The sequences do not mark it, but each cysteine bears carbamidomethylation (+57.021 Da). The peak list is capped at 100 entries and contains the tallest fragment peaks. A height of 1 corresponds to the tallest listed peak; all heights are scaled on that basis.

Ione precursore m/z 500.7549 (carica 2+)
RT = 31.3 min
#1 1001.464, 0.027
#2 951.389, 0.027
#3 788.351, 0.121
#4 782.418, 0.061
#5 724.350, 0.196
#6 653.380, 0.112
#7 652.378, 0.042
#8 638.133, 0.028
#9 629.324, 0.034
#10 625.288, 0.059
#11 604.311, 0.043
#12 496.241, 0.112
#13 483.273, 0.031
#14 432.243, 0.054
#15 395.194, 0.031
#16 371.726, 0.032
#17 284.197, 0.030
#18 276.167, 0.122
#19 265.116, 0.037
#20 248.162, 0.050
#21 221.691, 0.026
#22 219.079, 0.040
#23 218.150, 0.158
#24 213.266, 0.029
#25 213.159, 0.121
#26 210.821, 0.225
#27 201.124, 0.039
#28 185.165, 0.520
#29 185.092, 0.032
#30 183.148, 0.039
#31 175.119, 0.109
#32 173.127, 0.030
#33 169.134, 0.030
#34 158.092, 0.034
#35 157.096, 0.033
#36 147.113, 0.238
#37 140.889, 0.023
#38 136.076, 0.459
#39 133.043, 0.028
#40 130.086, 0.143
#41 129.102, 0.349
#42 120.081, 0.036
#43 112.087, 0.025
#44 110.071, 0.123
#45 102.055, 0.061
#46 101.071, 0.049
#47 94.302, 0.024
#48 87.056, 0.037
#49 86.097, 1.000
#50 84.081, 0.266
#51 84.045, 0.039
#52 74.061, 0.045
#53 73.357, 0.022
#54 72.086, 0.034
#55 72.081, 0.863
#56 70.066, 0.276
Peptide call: VLYETM(ox)TK
Confidence: 99%
Modifications: oxidation on M6
Precursor mass error: +0.6 ppm
Neutral mass: 999.495 Da
Order not shown by the fragments: V1-L2
Annotation: immonium V at 72.08, immonium T at 74.06, immonium E-H2O at 84.05, immonium K-NH3 at 84.08, immonium L/I at 86.10, immonium E at 102.06, y(1)-H2O at 129.10, y(1)-NH3 at 130.09, immonium Y at 136.08, y(1) at 147.11, a(2) at 185.17, b(2) at 213.16, y(2) at 248.16, y(3) at 395.19, y(4)-CH4SO at 432.24, y(4) at 496.24, y(5) at 625.29, y(6)-CH4SO at 724.35, y(6) at 788.35

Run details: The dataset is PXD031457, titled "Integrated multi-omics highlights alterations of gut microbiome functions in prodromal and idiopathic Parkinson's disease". The peptides come from proteins digested with trypsin. The instrument in this experiment was Q Exactive HF.